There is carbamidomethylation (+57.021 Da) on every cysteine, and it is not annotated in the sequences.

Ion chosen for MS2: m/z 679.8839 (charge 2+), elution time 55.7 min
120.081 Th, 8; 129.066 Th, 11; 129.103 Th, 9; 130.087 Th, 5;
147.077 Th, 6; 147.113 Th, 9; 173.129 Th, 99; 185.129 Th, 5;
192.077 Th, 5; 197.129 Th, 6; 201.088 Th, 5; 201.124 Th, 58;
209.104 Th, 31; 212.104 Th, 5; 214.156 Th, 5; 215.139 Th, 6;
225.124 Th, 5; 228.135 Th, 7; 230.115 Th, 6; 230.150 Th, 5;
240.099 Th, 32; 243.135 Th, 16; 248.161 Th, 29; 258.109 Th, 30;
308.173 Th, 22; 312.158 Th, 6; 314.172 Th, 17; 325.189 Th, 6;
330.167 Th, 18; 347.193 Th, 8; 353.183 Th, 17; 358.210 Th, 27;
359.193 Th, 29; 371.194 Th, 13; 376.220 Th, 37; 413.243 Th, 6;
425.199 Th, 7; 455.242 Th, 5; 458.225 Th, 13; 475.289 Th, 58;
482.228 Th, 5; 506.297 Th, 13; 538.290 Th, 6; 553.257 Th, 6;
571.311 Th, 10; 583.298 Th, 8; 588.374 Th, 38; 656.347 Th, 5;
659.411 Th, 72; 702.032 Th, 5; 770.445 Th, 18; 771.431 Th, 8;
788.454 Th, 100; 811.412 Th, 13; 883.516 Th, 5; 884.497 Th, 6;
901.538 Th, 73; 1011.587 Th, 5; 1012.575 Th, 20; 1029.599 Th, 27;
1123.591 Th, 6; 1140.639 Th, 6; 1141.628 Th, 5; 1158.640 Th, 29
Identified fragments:
147.113: y1 +K
248.161: y2 +T
376.220: y3 +Q
475.289: y4 +V
588.374: y5 +L
659.411: y6 +A
788.454: y7 +E
901.538: y8 +L
1029.599: y9 +Q
1158.640: y10 +E
201.124: b2 +SL
330.167: b3 +E
458.225: b4 +Q
571.311: b5 +L
129.103: y1-H2O
130.087: y1-NH3
230.150: y2-H2O
358.210: y3-H2O
359.193: y3-NH3
770.445: y7-H2O
771.431: y7-NH3
1011.587: y9-H2O
1012.575: y9-NH3
506.297: y9-H2O++
1140.639: y10-H2O
312.158: b3-H2O
173.129: a2
185.129: AL internal
201.088: EA internal
212.104: QT-H2O internal
215.139: LE-CO internal
225.124: LE-H2O internal
228.135: VQ internal
230.115: QT internal
240.099: EQ-H2O internal
243.135: LE internal
258.109: EQ internal
314.172: LEA internal
353.183: LEQ-H2O internal
371.194: LEQ internal
413.243: EALV internal
Best candidate: SLEQLEALVQTK
Confidence: almost certain
Modifications: none; Calculated mass: 1357.7453 Da; Matched intensity: 84%; Source protein: Homer protein homolog 3 (HOMER3, Q9NSC5); Residues: 256-267

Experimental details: Origin (species): Homo sapiens. Fragmentation used: HCD.